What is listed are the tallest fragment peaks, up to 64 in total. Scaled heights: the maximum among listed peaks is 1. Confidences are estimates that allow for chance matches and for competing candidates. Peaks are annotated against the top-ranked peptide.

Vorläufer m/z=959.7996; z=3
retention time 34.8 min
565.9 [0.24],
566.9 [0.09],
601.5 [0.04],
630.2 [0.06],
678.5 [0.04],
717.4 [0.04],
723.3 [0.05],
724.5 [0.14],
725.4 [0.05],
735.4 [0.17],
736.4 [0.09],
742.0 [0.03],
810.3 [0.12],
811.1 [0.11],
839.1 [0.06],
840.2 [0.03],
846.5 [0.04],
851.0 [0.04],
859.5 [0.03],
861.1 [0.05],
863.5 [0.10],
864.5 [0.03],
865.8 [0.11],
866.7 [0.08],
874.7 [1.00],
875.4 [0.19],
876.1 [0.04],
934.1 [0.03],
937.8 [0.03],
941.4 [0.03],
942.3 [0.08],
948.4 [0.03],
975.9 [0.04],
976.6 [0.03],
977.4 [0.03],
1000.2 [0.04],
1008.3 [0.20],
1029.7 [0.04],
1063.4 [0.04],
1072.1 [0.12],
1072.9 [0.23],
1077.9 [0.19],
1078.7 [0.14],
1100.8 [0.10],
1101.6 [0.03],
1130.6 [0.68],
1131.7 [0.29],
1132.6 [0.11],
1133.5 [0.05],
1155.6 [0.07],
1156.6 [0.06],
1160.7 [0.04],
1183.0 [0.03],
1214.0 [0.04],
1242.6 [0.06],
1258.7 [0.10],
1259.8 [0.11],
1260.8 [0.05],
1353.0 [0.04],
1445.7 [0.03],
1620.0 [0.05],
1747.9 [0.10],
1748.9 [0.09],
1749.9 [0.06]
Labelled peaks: y6 (678.5); y7 (735.4); y8 (863.5); y9 (976.6); y11 (1130.6); y11++ (565.9); y12++ (601.5); y13 (1258.7); y18++ (859.5); y23++ (1077.9); b7 (724.5); b12 (1160.7); b13 (1259.8); b18++ (839.1); b19 (1747.9); b19++ (874.7); b22++ (1008.3); b23++ (1072.1); b24++ (1100.8); y8-NH3 (846.5); b19-H2O++ (865.8); b17++ or y17++ (810.3); b7 isotope (725.4); y7 isotope (736.4); y8 isotope (864.5); y11 isotope (1131.7); b13 isotope (1260.8); b19 isotope (1748.9)
Best match: RGPVGEQPPGGQVSSGEGAPGLQGPEGGYR - 90%
Theoretical neutral mass: 2876.3801 Da; Share of listed intensity explained: 67%; Cleavages seen: 10 of 29; Measured neutral mass: 2876.377 Da; Order taken from the database: R1-Q7, P8-Q12, S14-E17, P20-G21, P25-R30

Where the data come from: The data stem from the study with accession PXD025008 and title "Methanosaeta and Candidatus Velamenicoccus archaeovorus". Experimental condition: run type: fraction series; organism: Methanosaeta and Candidatus Velamenicoccus archaeovorus (enrichment culture); material: cells; medium: methanogenic medium with limonene as carbon source; fraction: gel slice 01. Cleavage enzyme: trypsin. Which instrument and fragmentation? LTQ Orbitrap Velos and CID. Fragment m/z values are accurate only to about 0.5.